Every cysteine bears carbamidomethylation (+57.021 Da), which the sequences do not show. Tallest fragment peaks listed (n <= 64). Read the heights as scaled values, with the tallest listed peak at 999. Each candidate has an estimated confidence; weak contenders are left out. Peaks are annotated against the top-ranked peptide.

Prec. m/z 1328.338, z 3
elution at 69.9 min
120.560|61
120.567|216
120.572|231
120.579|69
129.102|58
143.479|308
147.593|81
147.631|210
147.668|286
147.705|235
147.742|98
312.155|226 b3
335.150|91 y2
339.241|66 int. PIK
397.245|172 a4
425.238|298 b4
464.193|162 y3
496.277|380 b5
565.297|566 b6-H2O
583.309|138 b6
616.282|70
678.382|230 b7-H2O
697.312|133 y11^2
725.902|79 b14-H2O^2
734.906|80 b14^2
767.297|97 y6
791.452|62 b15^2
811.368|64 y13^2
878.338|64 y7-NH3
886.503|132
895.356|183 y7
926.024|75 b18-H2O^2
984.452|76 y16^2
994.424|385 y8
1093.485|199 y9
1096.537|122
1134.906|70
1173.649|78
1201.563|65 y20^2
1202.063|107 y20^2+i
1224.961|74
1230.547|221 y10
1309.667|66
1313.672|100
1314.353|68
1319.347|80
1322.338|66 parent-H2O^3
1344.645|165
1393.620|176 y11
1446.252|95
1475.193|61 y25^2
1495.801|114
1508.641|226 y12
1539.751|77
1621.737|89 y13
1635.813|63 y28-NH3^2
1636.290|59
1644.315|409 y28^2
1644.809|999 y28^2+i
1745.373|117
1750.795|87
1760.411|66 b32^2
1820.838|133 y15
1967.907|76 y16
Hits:
* [Delta:H(2)C(2)]-LGDLASIPIKFDTAISTVFFAQLDYHVVQTSDECR (very likely)
PTMs: an acetaldehyde adduct on the N-terminus; Monoisotopic mass: 3981.9823 Da; From protein: Chromosome condensation protein dpy-27 (dpy-27, P48996); Position in protein: 627-661; Observed mass: 3981.992 Da; Order not shown by the fragments: L1-D3, P8-K10, F11-A14, S16-F19, A21-Q22, T30-D32, C34-R35

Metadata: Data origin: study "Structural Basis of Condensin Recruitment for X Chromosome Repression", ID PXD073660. Sample organism: Caenorhabditis elegans. Sample details: treatment: BS3 cross-linking; dose: 0.5 mM BS3; extract: in-gel trypsin digest of cross-linked bands. Proteins were cut into peptides with trypsin. Spectrometer: Orbitrap Ascend.